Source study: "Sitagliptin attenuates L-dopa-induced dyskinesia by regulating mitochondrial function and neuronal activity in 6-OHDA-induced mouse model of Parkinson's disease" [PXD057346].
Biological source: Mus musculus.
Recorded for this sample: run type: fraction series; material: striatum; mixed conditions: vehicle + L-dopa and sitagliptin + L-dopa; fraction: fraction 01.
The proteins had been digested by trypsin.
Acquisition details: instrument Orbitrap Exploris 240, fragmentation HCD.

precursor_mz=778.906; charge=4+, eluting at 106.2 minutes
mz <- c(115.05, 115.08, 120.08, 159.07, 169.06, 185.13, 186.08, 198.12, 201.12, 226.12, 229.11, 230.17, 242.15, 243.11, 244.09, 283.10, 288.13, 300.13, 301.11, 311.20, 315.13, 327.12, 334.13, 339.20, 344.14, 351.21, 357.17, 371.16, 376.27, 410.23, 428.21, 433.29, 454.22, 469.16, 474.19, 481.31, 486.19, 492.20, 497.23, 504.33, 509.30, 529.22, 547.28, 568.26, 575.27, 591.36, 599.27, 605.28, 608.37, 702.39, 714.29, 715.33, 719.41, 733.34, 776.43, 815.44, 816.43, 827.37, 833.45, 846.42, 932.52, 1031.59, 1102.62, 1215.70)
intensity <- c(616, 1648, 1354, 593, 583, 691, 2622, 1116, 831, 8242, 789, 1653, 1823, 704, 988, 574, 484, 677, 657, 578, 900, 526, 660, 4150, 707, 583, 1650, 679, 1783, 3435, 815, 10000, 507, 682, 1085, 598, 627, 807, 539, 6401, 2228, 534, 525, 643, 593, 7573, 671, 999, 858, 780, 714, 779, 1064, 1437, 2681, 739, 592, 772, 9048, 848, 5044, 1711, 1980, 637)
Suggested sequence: LQDAFSAIGQNADLDLPQIAVVGGQSAGK(+229.16) - 99%
Modifications: a TMT 6/10/11-plex tag on K29; Theoretical neutral mass: 3111.6403 Da; Cleavages seen: 17 of 28; Species: Mus musculus; Order taken from the database: L1-Q2, S6-A7, G9-Q18
Explained peaks: 376.27 = y(1), 433.29 = y(2), 504.33 = y(3), 591.36 = y(4), 719.41 = y(5), 776.43 = y(6), 833.45 = y(7), 932.52 = y(8), 1031.59 = y(9), 1102.62 = y(10), 1215.70 = y(11), 242.15 = b(2), 357.17 = b(3), 428.21 = b(4), 575.27 = b(5), 733.34 = b(7), 846.42 = b(8), 702.39 = y(5)-NH3, 351.21 = y(5)-H2O^2, 815.44 = y(7)-H2O, 816.43 = y(7)-NH3, 715.33 = b(7)-H2O, 547.28 = a(5), 115.05 = internal GG, 159.07 = internal SA, 185.13 = internal AI, 186.08 = internal GQ, 198.12 = internal PQ-CO, 201.12 = internal DL-CO, 226.12 = internal PQ, 229.11 = internal DL, 243.11 = internal QN, 244.09 = internal QD, 300.13 = internal GQN, 301.11 = internal NAD, 315.13 = internal QDA, 334.13 = internal DAF, 339.20 = internal LPQ, 344.14 = internal DLD, 371.16 = internal GQNA, 410.23 = internal PQIA, 454.22 = internal DLPQ, 509.30 = internal PQIAV, 608.37 = internal PQIAVV, 120.08 = imm. F, 230.17 = tag ion